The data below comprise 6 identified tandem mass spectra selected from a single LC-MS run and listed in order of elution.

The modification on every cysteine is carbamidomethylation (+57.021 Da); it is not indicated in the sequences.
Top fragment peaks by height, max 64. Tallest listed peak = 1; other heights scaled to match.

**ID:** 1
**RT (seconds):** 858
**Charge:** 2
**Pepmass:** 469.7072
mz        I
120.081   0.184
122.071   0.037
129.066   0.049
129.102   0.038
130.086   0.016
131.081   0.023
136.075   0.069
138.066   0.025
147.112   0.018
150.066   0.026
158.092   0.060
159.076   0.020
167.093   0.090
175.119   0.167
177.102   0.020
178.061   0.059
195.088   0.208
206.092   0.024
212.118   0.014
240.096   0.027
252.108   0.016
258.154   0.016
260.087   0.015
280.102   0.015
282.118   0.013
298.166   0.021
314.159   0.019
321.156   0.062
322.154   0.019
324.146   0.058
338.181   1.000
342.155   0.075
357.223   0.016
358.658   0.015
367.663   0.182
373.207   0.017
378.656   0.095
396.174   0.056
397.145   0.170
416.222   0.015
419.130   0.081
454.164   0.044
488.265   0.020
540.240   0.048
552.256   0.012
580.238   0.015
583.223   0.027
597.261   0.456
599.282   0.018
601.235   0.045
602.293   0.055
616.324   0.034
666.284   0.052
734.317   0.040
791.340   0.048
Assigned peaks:
  175.119 y1
  338.181 y2
  540.240 y4
  597.261 y5
  734.317 y6
  367.663 y6^2
  791.340 y7
  396.174 y7^2
  342.155 b3
  601.235 b6
  158.092 y1-NH3
  321.156 y2-NH3
  580.238 y5-NH3
  358.658 y6-H2O^2
  324.146 b3-H2O
  583.223 b6-H2O
  177.102 a2
  314.159 a3
  167.093 internal-GH-CO
  195.088 internal-GH
  252.108 internal-GHG
  260.087 internal-GSD
  282.118 internal-HGS
  397.145 internal-HGSD
  120.081 imm(F)
  136.075 imm(Y)
Assignment: FGHGSDYR (0.99)
Formula: C41H55N13O13; Share of listed intensity explained: 78%; Bond coverage: 6 of 7

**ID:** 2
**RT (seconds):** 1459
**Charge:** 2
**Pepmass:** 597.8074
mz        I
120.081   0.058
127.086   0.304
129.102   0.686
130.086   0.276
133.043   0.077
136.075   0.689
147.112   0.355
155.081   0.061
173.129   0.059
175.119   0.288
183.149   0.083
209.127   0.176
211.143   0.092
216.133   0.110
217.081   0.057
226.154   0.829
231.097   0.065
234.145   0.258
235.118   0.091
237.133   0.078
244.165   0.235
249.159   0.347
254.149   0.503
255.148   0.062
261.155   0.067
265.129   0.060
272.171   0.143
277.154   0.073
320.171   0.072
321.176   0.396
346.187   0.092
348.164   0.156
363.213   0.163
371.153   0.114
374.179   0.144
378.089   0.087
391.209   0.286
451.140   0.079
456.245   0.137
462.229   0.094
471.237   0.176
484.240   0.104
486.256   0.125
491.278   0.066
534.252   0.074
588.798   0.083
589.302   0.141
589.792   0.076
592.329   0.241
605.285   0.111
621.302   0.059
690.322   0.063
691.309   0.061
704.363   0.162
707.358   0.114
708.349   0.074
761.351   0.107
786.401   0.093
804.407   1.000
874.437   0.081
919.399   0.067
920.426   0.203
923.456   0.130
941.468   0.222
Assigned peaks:
  147.112 y1
  234.145 y2
  321.176 y3
  491.278 y5
  217.081 b2
  761.351 b7
  874.437 b8
  129.102 y1-H2O
  130.086 y1-NH3
  216.133 y2-H2O
  588.798 prec-H2O^2
  120.081 imm(F)
Assignment: ESSPFRGLSSK (0.98)
Formula: C51H83N15O18; Share of listed intensity explained: 22%; Bond coverage: 6 of 10

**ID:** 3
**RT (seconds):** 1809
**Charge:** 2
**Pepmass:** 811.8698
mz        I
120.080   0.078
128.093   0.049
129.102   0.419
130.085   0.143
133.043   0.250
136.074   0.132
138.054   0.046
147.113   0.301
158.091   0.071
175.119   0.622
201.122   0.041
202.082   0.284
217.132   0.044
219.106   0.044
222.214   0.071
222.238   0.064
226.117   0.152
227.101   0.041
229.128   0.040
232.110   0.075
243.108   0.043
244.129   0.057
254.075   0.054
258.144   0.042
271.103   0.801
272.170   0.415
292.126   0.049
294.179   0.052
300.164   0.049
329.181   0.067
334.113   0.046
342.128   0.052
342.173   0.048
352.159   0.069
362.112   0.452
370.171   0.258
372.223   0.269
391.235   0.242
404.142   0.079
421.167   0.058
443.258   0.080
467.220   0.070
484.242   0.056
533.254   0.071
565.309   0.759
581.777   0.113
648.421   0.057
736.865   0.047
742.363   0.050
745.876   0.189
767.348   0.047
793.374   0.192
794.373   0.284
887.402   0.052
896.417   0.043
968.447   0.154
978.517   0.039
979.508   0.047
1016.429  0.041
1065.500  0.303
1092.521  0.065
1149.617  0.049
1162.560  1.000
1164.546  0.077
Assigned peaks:
  147.113 y1
  742.363 y6
  968.447 y8
  1065.500 y9
  533.254 y9^2
  1162.560 y10
  581.777 y10^2
  202.082 b2
  362.112 b3
  129.102 y1-H2O
  130.085 y1-NH3
  258.144 y2-H2O
  334.113 a3
  294.179 internal-VPP
  391.235 internal-VPPP
  133.043 imm(C(cam))
  136.074 imm(Y)
Assignment: SNCVPPPETYTTEK (0.99)
Formula: C69H107N17O26S; Share of listed intensity explained: 40%; Bond coverage: 7 of 13

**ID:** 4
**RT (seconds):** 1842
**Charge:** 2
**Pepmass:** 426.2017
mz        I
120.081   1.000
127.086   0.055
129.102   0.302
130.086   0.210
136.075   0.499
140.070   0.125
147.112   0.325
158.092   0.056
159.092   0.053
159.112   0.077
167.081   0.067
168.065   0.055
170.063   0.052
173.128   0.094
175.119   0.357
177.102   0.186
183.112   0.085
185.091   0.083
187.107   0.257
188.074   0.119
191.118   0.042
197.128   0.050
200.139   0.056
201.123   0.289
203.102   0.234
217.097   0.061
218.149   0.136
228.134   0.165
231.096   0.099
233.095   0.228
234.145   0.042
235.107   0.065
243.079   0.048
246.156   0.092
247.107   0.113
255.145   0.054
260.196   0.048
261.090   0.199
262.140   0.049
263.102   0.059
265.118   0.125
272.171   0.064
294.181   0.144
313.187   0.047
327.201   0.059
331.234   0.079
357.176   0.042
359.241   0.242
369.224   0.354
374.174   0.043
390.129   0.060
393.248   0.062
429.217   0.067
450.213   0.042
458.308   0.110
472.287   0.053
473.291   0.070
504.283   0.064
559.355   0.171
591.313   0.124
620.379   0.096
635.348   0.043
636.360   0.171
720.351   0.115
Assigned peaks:
  147.112 y1
  218.149 y2
  331.234 y3
  591.313 y5
  720.351 y6
  261.090 b2
  129.102 y1-H2O
  130.086 y1-NH3
  200.139 y2-H2O
  201.123 y2-NH3
  243.079 b2-H2O
  233.095 a2
  374.174 internal-MEI
  390.129 internal-EME
Assignment: MEMEIAK (0.99)
Formula: C35H62N8O12S2; Share of listed intensity explained: 26%; Bond coverage: 5 of 6

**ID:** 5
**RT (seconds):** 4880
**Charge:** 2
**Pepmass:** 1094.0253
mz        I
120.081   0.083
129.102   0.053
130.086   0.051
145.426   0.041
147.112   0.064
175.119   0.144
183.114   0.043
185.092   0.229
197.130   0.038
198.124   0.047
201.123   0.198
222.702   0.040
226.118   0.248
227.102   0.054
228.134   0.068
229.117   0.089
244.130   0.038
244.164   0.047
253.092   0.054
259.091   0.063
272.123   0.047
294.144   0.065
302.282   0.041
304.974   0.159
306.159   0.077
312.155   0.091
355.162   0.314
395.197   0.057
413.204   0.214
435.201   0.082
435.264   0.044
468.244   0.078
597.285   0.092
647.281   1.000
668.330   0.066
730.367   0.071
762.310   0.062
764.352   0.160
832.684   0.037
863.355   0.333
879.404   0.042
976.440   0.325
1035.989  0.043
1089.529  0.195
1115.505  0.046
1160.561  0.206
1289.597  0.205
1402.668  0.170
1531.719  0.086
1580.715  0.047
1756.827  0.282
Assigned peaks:
  175.119 y1
  306.159 y2
  435.201 y3
  647.281 y5
  762.310 y6
  863.355 y7
  976.440 y8
  1089.529 y9
  1160.561 y10
  1289.597 y11
  1402.668 y12
  1531.719 y13
  1756.827 y15
  229.117 b2
  312.155 b3-H2O
  413.204 b4-H2O
  201.123 a2
  198.124 internal-PQ-CO
  226.118 internal-PQ
  355.162 internal-PQE
  468.244 internal-PQEL
  597.285 internal-PQELE
Assignment: EVTTPQELEALITDPDEMR (0.99)
Formula: C92H151N23O36S; Share of listed intensity explained: 71%; Bond coverage: 14 of 18

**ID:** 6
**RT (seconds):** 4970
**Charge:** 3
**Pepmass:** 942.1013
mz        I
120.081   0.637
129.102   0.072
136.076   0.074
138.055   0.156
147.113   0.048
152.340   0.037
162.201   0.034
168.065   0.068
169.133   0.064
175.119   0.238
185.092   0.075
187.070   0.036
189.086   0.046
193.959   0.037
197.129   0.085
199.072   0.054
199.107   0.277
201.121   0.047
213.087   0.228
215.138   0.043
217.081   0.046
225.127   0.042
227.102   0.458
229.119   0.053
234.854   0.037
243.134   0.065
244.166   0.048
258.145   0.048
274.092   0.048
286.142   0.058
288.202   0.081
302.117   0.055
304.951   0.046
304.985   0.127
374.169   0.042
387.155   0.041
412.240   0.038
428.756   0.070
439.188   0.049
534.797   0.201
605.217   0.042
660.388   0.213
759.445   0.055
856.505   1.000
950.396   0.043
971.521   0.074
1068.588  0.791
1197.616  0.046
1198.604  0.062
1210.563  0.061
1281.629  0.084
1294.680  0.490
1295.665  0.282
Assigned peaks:
  175.119 y1
  288.202 y2
  660.388 y5
  759.445 y6
  856.505 y7
  428.756 y7^2
  971.521 y8
  1068.588 y9
  534.797 y9^2
  1197.616 y10
  1294.680 y11
  189.086 b2
  302.117 b3-H2O
  605.217 b6-H2O
  169.133 internal-PV-CO
  185.092 internal-PD-CO
  197.129 internal-PV
  199.072 internal-SE-H2O
  199.107 internal-PE-CO
  201.121 internal-LD-CO
  213.087 internal-PD
  215.138 internal-EL-CO
  217.081 internal-SE
  227.102 internal-PE
  229.119 internal-LD
  243.134 internal-EL
  374.169 internal-FPE
  120.081 imm(F)
Assignment: STMSSESQTSELDFPEPDPVMQLLR (0.90)
Formula: C119H190N30O45S2; Share of listed intensity explained: 77%; Bond coverage: 10 of 24

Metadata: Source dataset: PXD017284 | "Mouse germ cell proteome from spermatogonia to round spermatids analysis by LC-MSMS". In terms of species, the sample is from Mus musculus. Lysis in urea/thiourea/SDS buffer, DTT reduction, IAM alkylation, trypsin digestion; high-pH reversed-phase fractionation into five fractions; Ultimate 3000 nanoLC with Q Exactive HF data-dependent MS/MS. Sample conditions: material: male germ cells; time: round spermatids; fraction: fraction 1. Proteins were digested with trypsin. Spectra from Q Exactive HF, fragmentation method HCD.